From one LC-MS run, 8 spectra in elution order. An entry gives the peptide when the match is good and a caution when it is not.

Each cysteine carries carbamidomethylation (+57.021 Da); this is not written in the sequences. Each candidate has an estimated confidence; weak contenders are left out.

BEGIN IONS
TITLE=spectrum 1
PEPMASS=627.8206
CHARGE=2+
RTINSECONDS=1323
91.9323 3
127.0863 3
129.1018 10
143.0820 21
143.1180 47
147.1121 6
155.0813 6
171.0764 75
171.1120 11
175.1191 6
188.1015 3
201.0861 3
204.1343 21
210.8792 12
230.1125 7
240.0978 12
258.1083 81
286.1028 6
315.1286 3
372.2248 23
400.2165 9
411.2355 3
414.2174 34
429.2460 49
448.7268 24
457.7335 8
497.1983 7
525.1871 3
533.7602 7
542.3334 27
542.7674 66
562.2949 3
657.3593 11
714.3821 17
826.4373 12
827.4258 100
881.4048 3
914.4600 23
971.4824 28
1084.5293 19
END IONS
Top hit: GSLGP[Oxidation]P[Oxidation]GP[Oxidation]P[Oxidation]GLGGK
How sure: outside chance, 20%
Not ruled out: GLSGP[Oxidation]P[Oxidation]GP[Oxidation]P[Oxidation]GLGGK (outside chance, 15%); none of these (favoured, 65%)
Peak identities, taking the likeliest candidate: 129.1018 y1-18, 147.1121 y1, 204.1343 y2, 414.2174 y9^2+, 657.3593 y7, 714.3821 y8, 827.4258 y9, 881.4048 b10

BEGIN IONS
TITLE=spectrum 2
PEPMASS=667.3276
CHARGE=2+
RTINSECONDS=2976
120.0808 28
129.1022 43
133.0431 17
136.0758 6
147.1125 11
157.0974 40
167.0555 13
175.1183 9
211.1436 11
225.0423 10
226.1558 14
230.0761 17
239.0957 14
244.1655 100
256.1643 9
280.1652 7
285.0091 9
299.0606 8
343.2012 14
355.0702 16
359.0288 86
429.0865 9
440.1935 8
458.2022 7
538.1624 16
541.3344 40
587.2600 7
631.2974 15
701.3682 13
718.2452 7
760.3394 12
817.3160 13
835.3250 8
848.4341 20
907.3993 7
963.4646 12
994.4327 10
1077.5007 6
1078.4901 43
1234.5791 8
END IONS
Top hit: VGVN[Deamidated]DFCPTVPK
How sure: secure, 99%
Chemical formula: C59H92N14O19S
Intensity explained: 56%
Bonds covered: 9 of 11
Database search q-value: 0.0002
Peak identities: 120.0808 Imm-F, 129.1022 a2, 133.0431 Imm-C(cam), 147.1125 y1, 157.0974 b2, 226.1558 y2-18, 244.1655 y2, 256.1643 b3, 538.1624 N[Deamidated]DFC internal, 541.3344 y5, 701.3682 y6, 848.4341 y7, 963.4646 y8, 1078.4901 y9, 1234.5791 y11

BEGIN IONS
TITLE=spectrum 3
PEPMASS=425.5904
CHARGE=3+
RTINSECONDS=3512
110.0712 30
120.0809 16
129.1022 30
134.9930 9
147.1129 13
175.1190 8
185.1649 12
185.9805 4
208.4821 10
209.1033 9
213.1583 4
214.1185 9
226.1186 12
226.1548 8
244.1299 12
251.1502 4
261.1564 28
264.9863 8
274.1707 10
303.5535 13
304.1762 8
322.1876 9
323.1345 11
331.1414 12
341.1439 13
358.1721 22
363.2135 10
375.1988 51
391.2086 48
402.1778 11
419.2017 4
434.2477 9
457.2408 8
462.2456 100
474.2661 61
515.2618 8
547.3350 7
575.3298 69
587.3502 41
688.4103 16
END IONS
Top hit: [Delta:H(2)C(2)]-NLHALILVNNK
How sure: probable, 85%
Not ruled out: none of these (outside chance, 15%)
Intensity explained: 80%
Bonds covered: 8 of 10
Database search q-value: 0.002
Peak identities: 110.0712 Imm-H, 129.1022 y1-18, 147.1129 y1, 185.1649 LV-28 internal, 209.1033 HA internal, 213.1583 LV internal, 214.1185 VN internal, 226.1548 a2, 244.1299 y2-17, 251.1502 LH internal, 261.1564 y2, 322.1876 LHA internal, 358.1721 y3-17, 363.2135 a3, 375.1988 y3, 391.2086 b3, 434.2477 a4, 457.2408 y4-17, 462.2456 b4, 474.2661 y4, 547.3350 a5, 575.3298 b5, 587.3502 y5, 688.4103 b6

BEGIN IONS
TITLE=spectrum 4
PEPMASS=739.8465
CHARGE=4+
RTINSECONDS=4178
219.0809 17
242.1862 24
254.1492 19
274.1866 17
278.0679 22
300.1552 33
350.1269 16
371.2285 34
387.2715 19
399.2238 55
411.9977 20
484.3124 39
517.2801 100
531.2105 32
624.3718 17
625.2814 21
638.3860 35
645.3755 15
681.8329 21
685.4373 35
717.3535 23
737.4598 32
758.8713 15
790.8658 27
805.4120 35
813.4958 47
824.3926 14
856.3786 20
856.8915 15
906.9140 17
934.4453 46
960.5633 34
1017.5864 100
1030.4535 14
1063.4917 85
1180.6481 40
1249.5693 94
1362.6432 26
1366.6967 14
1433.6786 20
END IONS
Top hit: unassigned

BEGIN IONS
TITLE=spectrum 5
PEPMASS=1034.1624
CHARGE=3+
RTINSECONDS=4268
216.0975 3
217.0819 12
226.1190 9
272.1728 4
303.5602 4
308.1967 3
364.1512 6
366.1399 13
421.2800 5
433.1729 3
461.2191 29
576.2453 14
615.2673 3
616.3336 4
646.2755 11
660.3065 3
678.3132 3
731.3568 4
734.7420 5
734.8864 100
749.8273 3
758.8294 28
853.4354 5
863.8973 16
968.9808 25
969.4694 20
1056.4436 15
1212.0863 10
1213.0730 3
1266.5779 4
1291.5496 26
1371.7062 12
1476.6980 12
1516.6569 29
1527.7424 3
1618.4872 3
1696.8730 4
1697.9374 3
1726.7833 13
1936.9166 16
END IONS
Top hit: SEFSQVASNTIPLPLPQPNTCKDN[Deamidated]GPCK
How sure: probable, 90%
Chemical formula: C132H210N36O46S2
Intensity explained: 55%
Bonds covered: 9 of 27
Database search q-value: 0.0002
Peak identities: 216.0975 SQ internal, 217.0819 b2, 226.1190 PQ internal, 308.1967 PLP internal, 364.1512 b3, 421.2800 IPLP internal, 433.1729 b4-18, 461.2191 y4, 576.2453 y5, 646.2755 y11^2+, 660.3065 b6-18, 678.3132 b6, 749.8273 y13-18^2+, 758.8294 y13^2+, 863.8973 y15^2+, 968.9808 y17^2+, 1212.0863 y22^2+, 1291.5496 y11, 1516.6569 y13, 1726.7833 y15, 1936.9166 y17

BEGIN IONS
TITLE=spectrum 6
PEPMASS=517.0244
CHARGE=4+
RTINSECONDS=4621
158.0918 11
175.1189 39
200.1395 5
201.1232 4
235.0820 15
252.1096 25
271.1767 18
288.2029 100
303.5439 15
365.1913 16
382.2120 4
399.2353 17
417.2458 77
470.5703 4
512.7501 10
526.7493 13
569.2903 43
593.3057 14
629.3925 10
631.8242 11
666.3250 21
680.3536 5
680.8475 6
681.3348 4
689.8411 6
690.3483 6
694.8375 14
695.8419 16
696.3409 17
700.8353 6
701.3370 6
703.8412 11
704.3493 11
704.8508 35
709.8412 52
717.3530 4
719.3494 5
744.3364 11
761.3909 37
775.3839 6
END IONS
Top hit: NHLVEIPPNLPSSLVELR, carrying a calcium ion in place of two protons (+37.947 Da) at an undetermined site
How sure: probable, 90%
Peak identities: 158.0918 y1-17, 175.1189 y1, 201.1232 SL internal, 235.0820 b2-17, 252.1096 b2, 271.1767 y2-17, 288.2029 y2, 365.1913 b3, 399.2353 y3-18, 417.2458 y3, 526.7493 b9^2+, 629.3925 y5, 631.8242 b11^2+, 666.3250 b12-18^2+, 709.8412 b13-18^2+, 744.3364 b6, 775.3839 b14^2+

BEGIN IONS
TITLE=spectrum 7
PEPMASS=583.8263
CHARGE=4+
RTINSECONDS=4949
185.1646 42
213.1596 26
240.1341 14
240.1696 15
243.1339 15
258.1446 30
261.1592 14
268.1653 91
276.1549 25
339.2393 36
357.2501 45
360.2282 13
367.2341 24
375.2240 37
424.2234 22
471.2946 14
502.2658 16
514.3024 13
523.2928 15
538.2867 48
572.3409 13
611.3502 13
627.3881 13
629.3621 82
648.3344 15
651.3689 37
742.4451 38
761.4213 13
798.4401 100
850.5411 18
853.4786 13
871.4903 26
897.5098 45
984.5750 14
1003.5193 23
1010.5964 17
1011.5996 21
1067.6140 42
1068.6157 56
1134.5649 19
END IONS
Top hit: KVTFN[Deamidated]GLNQMIVIELGTNPLK via the M+2 peak
How sure: probable, 90%
Chemical formula: C105H176N26O31S
Intensity explained: 32%
Bonds covered: 11 of 20
Peak identities: 339.2393 y3-18, 357.2501 y3, 471.2946 y4, 502.2658 b9^2+, 572.3409 y5, 611.3502 y6-18, 629.3621 y6, 648.3344 b6, 742.4451 y7, 761.4213 b7, 853.4786 y8-18, 871.4903 y8, 984.5750 y9, 1003.5193 b9, 1134.5649 b10

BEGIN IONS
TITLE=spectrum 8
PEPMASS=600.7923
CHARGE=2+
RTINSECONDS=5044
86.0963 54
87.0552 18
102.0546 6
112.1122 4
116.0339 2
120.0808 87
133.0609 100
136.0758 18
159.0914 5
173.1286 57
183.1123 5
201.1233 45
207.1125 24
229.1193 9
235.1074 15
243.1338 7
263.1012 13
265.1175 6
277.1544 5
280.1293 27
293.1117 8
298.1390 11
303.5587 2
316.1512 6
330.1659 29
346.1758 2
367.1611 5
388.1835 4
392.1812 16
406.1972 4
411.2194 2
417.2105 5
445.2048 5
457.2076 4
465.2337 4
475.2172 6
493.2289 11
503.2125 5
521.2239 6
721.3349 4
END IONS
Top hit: SLEYLDLSFN
How sure: secure, 99%
Chemical formula: C55H81N11O19
Intensity explained: 95%
Bonds covered: 7 of 9
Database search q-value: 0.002
Specificity: one end was not made by the enzyme
Peak identities: 86.0963 Imm-L/I, 87.0552 Imm-N, 102.0546 Imm-E, 116.0339 y1-17, 120.0808 Imm-F, 133.0609 y1, 136.0758 Imm-Y, 173.1286 a2, 183.1123 b2-18, 201.1233 b2, 207.1125 SF-28 internal, 229.1193 LD internal, 235.1074 SF internal, 243.1338 LE internal, 263.1012 y2-17, 265.1175 EY-28 internal, 277.1544 YL internal, 280.1293 y2, 293.1117 EY internal, 298.1390 DLS-18 internal, 316.1512 DLS internal, 330.1659 b3, 367.1611 y3, 388.1835 LEY-18 internal, 392.1812 YLD internal, 406.1972 LEY internal, 465.2337 a4, 475.2172 b4-18, 493.2289 b4, 521.2239 EYLD internal, 721.3349 b6

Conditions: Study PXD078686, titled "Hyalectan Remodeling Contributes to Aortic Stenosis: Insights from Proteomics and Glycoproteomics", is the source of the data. The biological material was derived from Homo sapiens. Experimental condition: material: aortic valve leaflet; extract: 4 M guanidine hydrochloride extract (core matrisome), deglycosylated. The digesting enzyme was trypsin. Fragment spectra were generated by HCD and measured on Q Exactive HF.